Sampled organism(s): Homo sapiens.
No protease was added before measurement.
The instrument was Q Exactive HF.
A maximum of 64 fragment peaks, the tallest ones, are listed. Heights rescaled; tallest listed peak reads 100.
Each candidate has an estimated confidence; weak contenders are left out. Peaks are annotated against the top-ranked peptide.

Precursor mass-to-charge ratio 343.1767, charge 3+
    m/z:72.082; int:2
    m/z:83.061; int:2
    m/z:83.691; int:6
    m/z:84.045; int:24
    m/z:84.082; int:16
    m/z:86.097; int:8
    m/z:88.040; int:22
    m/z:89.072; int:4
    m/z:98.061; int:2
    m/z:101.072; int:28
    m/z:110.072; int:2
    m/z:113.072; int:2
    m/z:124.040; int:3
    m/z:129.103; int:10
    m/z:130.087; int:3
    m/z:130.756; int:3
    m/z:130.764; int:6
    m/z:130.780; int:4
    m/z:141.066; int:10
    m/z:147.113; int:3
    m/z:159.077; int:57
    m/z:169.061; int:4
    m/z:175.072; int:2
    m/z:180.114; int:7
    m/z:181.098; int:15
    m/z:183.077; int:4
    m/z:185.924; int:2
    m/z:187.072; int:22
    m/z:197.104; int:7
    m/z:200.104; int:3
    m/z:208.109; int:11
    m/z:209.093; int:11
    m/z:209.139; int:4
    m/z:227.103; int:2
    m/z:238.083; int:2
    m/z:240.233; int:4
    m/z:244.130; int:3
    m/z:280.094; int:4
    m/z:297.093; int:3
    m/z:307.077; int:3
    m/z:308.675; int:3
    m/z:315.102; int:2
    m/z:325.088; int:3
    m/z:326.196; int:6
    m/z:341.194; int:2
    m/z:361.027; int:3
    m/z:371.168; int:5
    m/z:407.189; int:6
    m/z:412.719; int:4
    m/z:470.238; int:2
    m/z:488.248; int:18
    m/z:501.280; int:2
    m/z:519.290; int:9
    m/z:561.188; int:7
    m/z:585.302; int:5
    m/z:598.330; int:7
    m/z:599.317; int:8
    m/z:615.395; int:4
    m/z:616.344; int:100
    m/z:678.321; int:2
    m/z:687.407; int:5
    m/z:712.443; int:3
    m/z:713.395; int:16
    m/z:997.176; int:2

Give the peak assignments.
y1 +K 147.113 | y4 +SRE 519.290 | y5 +P 616.344 | y5++ 308.675 | y6 +P 713.395 | b2 +DA 187.072 | y1-H2O 129.103 | y1-NH3 130.087 | y4-H2O 501.280 | y5-H2O 598.330 | y5-NH3 599.317 | y7-NH3++ 412.719 | b2-H2O 169.061 | a1 88.040 | a2 159.077 | internal-AQ 200.104 | internal-PSR 341.194 | internal-PSRE 470.238 | immonium E-H2O 84.045 | immonium K-NH3 84.082 | immonium Q 101.072

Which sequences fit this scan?
1) DAQPPSREK (prob. 0.99)

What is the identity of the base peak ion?
For m/z 616.344, the assignment is y5: the last 5 residues (PSREK), charge 1+.

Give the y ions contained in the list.
y1, y4, y5 and y6.

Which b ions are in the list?
b2.

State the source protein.
Ubinuclein-2 (UBN2, Q6ZU65), residues 62 to 70.